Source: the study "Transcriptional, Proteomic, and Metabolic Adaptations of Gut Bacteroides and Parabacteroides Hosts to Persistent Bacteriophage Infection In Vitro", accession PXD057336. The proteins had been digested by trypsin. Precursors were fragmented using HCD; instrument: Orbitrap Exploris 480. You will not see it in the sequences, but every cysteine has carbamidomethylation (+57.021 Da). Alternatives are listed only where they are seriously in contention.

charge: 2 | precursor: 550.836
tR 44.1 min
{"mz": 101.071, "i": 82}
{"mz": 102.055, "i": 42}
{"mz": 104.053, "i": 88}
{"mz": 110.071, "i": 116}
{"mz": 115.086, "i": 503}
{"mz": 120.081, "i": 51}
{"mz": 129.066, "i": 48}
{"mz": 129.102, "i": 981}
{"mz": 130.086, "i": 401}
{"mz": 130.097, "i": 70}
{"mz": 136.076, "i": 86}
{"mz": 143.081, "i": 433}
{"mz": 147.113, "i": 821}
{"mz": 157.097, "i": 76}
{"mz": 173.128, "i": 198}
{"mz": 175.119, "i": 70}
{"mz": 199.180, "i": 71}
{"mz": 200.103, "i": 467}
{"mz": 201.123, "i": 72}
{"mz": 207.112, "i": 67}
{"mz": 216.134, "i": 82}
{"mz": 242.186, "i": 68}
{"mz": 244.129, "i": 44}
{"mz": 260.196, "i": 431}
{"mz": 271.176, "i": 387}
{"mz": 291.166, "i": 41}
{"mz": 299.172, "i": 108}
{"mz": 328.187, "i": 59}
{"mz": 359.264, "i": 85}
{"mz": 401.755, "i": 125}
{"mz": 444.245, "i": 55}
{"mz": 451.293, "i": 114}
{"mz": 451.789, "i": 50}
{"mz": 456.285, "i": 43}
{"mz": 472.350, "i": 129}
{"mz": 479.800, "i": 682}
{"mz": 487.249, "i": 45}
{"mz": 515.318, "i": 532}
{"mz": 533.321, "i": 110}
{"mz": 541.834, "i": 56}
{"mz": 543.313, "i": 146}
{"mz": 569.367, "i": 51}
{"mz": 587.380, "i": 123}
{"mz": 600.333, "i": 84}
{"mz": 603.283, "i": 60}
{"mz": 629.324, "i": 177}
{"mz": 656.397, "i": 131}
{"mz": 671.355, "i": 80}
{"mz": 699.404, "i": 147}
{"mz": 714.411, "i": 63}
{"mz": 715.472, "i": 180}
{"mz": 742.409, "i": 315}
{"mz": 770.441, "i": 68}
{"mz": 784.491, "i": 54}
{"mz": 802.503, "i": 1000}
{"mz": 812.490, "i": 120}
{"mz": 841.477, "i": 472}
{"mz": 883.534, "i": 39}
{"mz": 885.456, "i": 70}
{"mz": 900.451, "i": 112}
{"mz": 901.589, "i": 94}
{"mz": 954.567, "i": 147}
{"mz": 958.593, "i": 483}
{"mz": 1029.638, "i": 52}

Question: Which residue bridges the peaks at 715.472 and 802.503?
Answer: Between the peaks lies a gap of 87.031, matching serine (S), for which the residue mass is 87.032.

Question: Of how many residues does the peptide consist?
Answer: Residues: 11.

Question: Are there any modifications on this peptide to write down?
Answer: No, nothing to report.

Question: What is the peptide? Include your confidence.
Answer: AAGVSKDIVLK
Confidence: 99%
Next best: n/a

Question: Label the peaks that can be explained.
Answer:
147.11,y1 +K
260.20,y2 +L
359.26,y3 +V
472.35,y4 +I
587.38,y5 +D
715.47,y6 +K
802.50,y7 +S
401.76,y7^2
451.29,y8^2 +V
958.59,y9 +G
479.80,y9^2
1029.64,y10 +A
515.32,y10^2
143.08,b2 +AA
200.10,b3 +G
299.17,b4 +V
629.32,b7 +SKD
742.41,b8 +I
841.48,b9 +V
954.57,b10 +L
129.10,y1-H2O
130.09,y1-NH3
242.19,y2-H2O
569.37,y5-H2O
784.49,y7-H2O
115.09,a2
271.18,a4
714.41,a8
541.83,p-H2O^2
101.07,internal AG-CO
129.07,internal AG
157.10,internal GV
216.13,internal SK
244.13,internal KD
328.19,internal DIV
444.25,internal SKDI
456.29,internal KDIV

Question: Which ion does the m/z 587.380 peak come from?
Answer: It is y5 at m/z 587.380: the last 5 residues (DIVLK), charge 1+.

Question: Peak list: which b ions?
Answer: b2, b3, b4, b7, b8, b9 and b10.

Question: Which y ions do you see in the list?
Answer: y1, y2, y3, y4, y5, y6, y7, y8, y9 and y10.